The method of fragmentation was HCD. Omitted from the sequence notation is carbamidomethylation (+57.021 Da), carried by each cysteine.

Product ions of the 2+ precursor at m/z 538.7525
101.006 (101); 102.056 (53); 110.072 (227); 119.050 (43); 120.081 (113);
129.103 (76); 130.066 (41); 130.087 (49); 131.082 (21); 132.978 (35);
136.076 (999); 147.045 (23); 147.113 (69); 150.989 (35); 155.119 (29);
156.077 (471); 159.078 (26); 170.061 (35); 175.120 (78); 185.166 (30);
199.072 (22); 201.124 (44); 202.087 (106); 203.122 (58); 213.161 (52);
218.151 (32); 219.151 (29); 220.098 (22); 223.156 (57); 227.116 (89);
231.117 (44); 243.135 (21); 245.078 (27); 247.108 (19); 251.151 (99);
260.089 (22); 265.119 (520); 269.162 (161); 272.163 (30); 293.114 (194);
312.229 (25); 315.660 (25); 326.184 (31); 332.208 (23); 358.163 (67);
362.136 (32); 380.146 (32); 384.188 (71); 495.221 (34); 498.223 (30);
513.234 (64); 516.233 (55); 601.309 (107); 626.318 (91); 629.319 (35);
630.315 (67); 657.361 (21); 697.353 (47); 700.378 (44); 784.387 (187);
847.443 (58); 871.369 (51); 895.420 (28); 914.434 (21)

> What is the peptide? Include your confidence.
{"YESALEDLH": "secure, 99%"}

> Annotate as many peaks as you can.
imm(E) at 102.056 | imm(H) at 110.072 | SA-CO internal at 131.082 | imm(Y) at 136.076 | y1 at 156.077 | SA internal at 159.078 | LE internal at 243.135 | ED internal at 245.078 | y2-H2O at 251.151 | a2 at 265.119 | y2 at 269.162 | SAL internal at 272.163 | b2 at 293.114 | LED internal at 358.163 | b3-H2O at 362.136 | b3 at 380.146 | y3 at 384.188 | y4-H2O at 495.221 | y4 at 513.234 | y5 at 626.318 | y6 at 697.353 | y7 at 784.387 | y8-H2O at 895.420

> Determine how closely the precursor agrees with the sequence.
The calculated m/z equals 538.7484; accordingly, the error equals +7.6 ppm.